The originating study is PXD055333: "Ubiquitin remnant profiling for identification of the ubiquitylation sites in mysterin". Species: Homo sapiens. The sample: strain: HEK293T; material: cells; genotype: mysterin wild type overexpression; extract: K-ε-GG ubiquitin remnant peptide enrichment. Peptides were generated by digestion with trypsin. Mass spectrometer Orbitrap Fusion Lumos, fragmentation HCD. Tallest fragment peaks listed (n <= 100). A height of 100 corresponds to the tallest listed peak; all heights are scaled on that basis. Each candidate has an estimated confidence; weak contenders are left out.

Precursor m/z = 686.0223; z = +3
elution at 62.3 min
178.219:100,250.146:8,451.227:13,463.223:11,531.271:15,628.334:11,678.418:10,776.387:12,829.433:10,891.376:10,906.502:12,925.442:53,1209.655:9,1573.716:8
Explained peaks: 925.44 [y7], 463.22 [y7^2], 451.23 [b4], 776.39 [b7 +PVE]
Candidate: AELHPVELK(gg)PFQDYQK
Probability correct: 60%
Other candidates: n/a